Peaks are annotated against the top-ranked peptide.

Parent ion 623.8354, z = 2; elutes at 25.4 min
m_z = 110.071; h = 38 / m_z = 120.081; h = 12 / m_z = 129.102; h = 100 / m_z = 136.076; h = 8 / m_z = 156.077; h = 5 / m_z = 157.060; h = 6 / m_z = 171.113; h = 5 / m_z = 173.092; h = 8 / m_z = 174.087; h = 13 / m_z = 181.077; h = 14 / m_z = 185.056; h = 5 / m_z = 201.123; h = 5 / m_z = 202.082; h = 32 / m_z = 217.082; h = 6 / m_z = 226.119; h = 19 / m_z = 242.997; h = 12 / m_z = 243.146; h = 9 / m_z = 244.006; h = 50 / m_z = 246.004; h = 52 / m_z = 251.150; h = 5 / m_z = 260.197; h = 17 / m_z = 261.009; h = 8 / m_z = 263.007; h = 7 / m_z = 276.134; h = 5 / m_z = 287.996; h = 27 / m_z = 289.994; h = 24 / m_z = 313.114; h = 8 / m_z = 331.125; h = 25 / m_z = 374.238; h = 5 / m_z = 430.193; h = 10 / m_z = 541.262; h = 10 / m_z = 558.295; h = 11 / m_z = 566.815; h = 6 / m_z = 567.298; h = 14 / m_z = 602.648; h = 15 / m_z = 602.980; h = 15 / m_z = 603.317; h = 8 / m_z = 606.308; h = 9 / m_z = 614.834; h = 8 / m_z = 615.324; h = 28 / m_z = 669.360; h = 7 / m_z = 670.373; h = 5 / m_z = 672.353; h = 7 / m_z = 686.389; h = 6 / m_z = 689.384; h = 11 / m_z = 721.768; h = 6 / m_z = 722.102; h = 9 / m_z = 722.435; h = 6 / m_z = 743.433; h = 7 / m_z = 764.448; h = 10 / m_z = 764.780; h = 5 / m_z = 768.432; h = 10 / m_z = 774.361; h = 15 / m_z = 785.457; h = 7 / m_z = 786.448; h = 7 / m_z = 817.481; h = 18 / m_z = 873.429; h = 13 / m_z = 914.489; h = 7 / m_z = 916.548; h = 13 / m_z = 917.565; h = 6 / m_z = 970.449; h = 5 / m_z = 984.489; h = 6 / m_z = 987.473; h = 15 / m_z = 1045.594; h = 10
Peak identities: 260.20 y2, 374.24 y3, 689.38 y6, 817.48 y7, 916.55 y8, 1045.59 y9, 566.82 y10++, 202.08 b2, 331.13 b3, 430.19 b4, 774.36 b7, 873.43 b8, 987.47 b9, 672.35 y6-NH3, 185.06 b2-NH3, 313.11 b3-H2O, 541.26 b5-NH3, 970.45 b9-NH3, 174.09 a2, 614.83 prec-H2O++, 615.32 prec-NH3++
Ranked matches:
#1 NSEVKTDVNKI | 0.99
Matched intensity: 31%
Backbone bonds with an ion: 8 of 10
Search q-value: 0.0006
Protein: Chloride intracellular channel protein 4 (CLIC4, Q9Y696)
Protein positions: 81-91

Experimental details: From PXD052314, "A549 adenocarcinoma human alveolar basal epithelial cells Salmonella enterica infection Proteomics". Organisms in this study: Escherichia coli and Homo sapiens. Sample conditions: strain: A549; material: cells. No protease digestion was performed before the peptides were measured. The instrument was Orbitrap Exploris 480, and the fragmentation method was HCD.